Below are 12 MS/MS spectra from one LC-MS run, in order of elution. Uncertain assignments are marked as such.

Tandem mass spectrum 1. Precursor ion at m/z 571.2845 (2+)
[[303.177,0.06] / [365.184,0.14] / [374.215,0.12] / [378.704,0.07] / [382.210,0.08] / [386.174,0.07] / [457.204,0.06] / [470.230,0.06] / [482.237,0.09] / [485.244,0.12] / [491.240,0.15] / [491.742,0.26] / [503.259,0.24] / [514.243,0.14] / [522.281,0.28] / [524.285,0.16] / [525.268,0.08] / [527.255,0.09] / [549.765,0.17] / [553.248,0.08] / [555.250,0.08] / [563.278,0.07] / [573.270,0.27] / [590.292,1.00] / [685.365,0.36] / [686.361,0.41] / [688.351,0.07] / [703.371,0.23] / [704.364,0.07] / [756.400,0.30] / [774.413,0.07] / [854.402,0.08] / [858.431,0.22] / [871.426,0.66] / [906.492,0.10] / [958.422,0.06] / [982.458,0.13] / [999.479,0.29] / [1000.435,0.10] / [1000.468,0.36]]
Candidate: unassigned

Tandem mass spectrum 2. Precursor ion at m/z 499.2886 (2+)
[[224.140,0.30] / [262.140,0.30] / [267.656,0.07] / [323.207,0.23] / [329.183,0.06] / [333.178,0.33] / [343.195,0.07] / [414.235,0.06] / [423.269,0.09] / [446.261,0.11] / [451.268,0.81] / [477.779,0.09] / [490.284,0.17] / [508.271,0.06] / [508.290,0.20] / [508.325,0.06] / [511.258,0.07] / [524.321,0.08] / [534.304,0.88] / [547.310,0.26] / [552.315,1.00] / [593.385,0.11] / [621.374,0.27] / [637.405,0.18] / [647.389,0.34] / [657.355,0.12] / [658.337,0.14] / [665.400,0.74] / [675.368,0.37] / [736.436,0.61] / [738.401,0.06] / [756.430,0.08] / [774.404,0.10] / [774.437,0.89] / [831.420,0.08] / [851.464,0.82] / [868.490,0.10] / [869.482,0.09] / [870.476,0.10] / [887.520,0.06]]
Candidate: NIIPGGIADK (likely); LKYFIADK (unlikely)
More than one peptide fits the precursor and some of the fragments.
What each peak is, taking the likeliest candidate: {"262.140": "y2", "333.178": "y3", "446.261": "y4", "657.355": "y7", "329.183": "y7^2", "552.315": "b6", "665.400": "b7", "736.436": "b8", "851.464": "b9", "323.207": "b3-H2O", "534.304": "b6-H2O", "647.389": "b7-H2O", "524.321": "a6", "637.405": "a7", "490.284": "p-H2O^2"}

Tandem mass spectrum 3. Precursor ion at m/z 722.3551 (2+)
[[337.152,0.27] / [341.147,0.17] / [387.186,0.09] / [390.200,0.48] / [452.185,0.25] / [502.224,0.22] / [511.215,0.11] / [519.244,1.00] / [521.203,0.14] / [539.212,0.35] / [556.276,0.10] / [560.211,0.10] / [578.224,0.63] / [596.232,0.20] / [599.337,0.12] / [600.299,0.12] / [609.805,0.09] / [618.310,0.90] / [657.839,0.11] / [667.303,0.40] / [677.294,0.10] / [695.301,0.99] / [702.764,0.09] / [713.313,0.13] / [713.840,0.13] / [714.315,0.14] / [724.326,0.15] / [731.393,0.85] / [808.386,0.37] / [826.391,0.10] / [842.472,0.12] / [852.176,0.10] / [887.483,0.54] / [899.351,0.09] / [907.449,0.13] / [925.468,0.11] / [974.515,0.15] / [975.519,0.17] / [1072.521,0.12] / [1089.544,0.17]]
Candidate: no confident match

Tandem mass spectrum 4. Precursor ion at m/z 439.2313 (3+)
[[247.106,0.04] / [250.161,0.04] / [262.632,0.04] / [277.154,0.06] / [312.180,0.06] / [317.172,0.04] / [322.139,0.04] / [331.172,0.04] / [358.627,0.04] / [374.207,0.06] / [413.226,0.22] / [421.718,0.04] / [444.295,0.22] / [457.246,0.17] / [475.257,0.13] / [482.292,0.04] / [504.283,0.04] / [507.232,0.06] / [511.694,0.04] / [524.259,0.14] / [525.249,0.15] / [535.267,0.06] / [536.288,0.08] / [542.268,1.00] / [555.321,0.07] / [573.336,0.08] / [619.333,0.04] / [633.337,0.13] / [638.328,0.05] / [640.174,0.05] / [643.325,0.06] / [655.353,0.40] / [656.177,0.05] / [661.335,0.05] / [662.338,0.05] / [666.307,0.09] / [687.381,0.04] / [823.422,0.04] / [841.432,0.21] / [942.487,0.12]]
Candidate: PLYTWIETHR (confident)
What each peak is: {"312.180": "y2", "413.226": "y3", "542.268": "y4", "655.353": "y5", "841.432": "y6", "942.487": "y7", "374.207": "b3", "475.257": "b4", "661.335": "b5", "524.259": "y4-H2O", "262.632": "y4-H2O^2", "638.328": "y5-NH3", "823.422": "y6-H2O", "457.246": "b4-H2O", "643.325": "b5-H2O", "633.337": "a5", "277.154": "int LY"}

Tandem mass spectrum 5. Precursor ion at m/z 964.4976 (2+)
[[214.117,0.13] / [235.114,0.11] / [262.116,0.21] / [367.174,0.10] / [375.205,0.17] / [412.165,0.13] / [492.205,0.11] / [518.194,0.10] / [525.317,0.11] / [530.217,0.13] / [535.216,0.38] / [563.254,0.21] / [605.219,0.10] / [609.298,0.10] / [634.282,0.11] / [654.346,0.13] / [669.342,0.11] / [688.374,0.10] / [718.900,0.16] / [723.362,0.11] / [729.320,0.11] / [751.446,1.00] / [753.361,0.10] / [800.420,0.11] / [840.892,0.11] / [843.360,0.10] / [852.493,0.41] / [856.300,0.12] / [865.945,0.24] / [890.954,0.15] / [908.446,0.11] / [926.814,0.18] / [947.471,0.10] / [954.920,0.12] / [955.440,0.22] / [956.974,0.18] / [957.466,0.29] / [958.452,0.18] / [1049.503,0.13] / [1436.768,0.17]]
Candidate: DVNYAASQNITPLHVASK (probable)
What each peak is: {"751.446": "y7", "852.493": "y8", "1436.768": "y14", "718.900": "y14^2", "800.420": "y15^2", "492.205": "b4", "563.254": "b5", "634.282": "b6"}

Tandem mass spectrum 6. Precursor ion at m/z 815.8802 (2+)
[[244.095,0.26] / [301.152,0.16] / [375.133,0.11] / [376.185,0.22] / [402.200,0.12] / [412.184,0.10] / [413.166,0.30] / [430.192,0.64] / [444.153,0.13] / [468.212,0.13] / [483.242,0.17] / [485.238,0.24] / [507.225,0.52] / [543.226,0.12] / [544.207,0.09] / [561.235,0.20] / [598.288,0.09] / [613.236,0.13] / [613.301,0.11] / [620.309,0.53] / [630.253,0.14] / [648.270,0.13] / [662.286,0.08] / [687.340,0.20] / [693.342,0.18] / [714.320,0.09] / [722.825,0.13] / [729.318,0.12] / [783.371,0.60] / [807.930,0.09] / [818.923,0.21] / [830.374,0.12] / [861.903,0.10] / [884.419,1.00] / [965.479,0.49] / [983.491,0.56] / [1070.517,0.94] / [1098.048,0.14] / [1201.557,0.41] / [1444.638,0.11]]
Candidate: unidentified

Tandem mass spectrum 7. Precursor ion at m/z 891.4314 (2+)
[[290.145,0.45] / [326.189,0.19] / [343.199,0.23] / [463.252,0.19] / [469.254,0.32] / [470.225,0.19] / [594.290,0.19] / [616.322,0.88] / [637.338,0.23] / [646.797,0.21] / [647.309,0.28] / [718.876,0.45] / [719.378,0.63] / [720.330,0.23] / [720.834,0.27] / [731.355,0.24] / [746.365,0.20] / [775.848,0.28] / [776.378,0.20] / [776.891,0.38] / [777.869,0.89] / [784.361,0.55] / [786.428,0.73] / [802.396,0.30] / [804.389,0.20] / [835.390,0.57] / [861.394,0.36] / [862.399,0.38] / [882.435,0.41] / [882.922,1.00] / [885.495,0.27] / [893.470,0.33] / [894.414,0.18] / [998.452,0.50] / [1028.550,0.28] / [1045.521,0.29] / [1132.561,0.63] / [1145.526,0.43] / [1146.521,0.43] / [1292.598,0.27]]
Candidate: no peptide assigned

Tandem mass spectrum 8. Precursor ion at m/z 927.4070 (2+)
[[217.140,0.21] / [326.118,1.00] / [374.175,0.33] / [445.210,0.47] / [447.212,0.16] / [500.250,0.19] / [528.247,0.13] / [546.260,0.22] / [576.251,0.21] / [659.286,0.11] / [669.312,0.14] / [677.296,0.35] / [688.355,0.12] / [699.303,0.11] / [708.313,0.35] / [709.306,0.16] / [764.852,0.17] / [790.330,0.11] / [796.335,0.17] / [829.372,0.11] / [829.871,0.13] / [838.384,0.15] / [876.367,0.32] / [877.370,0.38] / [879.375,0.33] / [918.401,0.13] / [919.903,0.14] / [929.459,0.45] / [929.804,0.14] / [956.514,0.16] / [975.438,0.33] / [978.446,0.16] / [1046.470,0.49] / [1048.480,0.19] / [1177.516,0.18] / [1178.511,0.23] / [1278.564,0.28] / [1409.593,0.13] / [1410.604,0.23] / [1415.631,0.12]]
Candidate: MLEAMTMAVHEGNIFC[Carbamidomethyl] (confident)
What each peak is: {"326.118": "y2", "876.367": "y7", "975.438": "y8", "1046.470": "y9", "1177.516": "y10", "1278.564": "y11", "1409.593": "y12", "374.175": "b3", "445.210": "b4", "576.251": "b5", "677.296": "b6", "879.375": "b8", "978.446": "b9", "1415.631": "b13", "708.313": "b13^2", "764.852": "b14^2", "838.384": "b15^2", "796.335": "y14-H2O^2", "659.286": "b6-H2O", "790.330": "b7-H2O", "699.303": "b13-H2O^2", "829.372": "b15-H2O^2", "829.871": "b15-NH3^2", "217.140": "a2", "918.401": "p-H2O^2", "1178.511": "y10 iso1", "1410.604": "y12 iso1"}

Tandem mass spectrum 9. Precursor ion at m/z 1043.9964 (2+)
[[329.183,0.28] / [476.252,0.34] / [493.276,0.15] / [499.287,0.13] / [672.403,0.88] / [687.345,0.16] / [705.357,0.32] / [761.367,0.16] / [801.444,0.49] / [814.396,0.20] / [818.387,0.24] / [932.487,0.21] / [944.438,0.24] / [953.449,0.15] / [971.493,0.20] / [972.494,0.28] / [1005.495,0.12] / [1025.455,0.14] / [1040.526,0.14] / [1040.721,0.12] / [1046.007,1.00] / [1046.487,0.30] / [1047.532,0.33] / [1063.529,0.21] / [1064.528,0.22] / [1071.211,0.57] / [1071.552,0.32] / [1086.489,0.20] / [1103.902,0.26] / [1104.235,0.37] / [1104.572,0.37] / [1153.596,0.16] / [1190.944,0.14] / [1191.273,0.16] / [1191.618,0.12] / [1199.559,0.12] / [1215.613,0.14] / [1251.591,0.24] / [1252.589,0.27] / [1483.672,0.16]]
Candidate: SIQFQTMGMMMEP[Oxidation]LASLR (probable)
What each peak is: {"672.403": "y6", "801.444": "y7", "932.487": "y8", "1063.529": "y9", "1251.591": "y11", "1483.672": "y13", "329.183": "b3", "476.252": "b4", "705.357": "b6", "687.345": "b6-H2O", "818.387": "b7-H2O", "1064.528": "y9 iso1", "1252.589": "y11 iso1"}

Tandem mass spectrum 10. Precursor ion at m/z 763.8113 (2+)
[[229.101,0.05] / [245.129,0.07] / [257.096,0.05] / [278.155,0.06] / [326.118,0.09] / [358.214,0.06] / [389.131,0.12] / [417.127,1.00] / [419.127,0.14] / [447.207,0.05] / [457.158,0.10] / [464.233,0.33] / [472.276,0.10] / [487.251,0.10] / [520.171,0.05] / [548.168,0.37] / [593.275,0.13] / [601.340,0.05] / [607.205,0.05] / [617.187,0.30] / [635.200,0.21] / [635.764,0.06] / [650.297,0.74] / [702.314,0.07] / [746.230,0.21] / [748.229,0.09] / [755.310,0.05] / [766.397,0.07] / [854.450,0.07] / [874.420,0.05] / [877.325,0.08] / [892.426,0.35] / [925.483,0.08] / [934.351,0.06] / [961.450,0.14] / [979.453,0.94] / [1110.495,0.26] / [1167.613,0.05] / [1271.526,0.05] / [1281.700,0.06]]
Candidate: C[Pyro-carbamidomethyl]LC[Carbamidomethyl]MSELGEWMK (likely)
What each peak is: {"278.155": "y2", "464.233": "y3", "593.275": "y4", "650.297": "y5", "892.426": "y7", "979.453": "y8", "1110.495": "y9", "635.764": "y10^2", "257.096": "b2", "417.127": "b3", "548.168": "b4", "635.200": "b5", "877.325": "b7", "934.351": "b8", "447.207": "y3-NH3", "874.420": "y7-H2O", "961.450": "y8-H2O", "617.187": "b5-H2O", "746.230": "b6-H2O", "229.101": "a2", "389.131": "a3", "520.171": "a4", "607.205": "a5"}

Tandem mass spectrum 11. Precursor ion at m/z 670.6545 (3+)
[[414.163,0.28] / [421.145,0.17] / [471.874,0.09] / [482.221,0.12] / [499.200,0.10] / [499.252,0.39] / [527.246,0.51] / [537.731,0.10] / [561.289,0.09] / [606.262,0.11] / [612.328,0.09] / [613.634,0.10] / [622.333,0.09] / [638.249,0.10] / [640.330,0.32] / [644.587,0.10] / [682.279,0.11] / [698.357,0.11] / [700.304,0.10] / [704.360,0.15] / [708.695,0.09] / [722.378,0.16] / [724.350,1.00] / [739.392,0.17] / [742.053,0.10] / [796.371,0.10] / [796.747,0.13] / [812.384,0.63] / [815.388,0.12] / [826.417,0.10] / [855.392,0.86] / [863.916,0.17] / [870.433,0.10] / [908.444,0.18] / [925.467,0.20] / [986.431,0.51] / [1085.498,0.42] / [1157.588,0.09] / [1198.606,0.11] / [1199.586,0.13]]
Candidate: N[Deamidated]GIPDSNIIVMMYDDLAK (likely); NGIPDSN[Deamidated]IIVMMYDDLAK (unlikely)
Too few site-determining ions to place the modification firmly.
What each peak is, taking the likeliest candidate: {"561.289": "y5", "724.350": "y6", "855.392": "y7", "986.431": "y8", "1085.498": "y9", "1198.606": "y10", "812.384": "b8", "925.467": "b9", "704.360": "y12-H2O^2", "682.279": "b7-NH3", "908.444": "b9-NH3", "414.163": "int PDSN", "527.246": "int PDSNI", "640.330": "int PDSNII"}

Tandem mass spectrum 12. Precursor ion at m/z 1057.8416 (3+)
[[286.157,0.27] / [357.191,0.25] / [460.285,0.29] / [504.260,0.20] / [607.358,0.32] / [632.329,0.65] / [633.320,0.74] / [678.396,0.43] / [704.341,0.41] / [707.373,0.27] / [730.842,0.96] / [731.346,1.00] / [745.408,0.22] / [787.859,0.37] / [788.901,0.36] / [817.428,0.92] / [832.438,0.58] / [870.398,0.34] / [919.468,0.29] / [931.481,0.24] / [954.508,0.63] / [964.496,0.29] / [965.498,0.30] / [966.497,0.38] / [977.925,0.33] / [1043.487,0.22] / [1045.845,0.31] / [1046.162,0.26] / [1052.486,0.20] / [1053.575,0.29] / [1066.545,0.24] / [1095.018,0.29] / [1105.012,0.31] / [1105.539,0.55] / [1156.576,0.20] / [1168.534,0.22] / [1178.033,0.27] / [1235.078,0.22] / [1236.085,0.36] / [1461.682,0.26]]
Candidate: unknown

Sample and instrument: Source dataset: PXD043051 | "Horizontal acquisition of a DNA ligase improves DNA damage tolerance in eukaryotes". Origin (species): Adineta vaga. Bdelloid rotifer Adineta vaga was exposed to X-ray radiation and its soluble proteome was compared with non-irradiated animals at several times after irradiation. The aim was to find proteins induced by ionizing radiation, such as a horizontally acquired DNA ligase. Recorded for this sample: material: whole animal soluble protein extract. Cleaved with trypsin. Instrument of acquisition: timsTOF Pro.